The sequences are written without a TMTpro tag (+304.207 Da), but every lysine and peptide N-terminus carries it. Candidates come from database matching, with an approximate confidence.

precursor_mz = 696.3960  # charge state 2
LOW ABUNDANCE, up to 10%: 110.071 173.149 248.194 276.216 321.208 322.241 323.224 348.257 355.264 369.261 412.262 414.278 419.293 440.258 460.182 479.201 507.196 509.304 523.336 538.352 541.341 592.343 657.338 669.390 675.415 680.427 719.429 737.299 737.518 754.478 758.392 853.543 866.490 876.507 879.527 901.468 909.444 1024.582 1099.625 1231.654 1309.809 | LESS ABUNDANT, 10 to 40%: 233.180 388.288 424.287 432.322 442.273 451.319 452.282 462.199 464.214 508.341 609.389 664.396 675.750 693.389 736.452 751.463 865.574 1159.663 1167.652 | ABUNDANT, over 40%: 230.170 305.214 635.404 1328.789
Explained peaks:
y_1 +K	451.319
y_2 +S	538.352
y_3 +P	635.404
y_4 +T	736.452
b_1 +F	452.282
b_2 +G	509.304
y_4-NH3	719.429
y_6-CH4SO	876.507
b_3-CH4SO	592.343
b_4-CH4SO	693.389
a_1	424.287
precursor-CH4SO 2+	664.396
intact tag	305.214
Top candidate: FGM[+15.9949]TPSK 0.99
Mods: oxidation on M3
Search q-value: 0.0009
From protein: Transitional endoplasmic reticulum ATPase (Vcp, Q01853)
Residues: 506-512
Taxon: Mus musculus
Observed mass: 1390.777 Da
Residues whose order the peaks leave open: none

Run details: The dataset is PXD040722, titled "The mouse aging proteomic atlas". Origin (species): Mus musculus. Sample conditions: strain: C57BL/6J; genotype: wild type; mixed in run: ages 6, 15, 24 and 30 months. Protease: trypsin. Mass spectrometer: Orbitrap Fusion Lumos.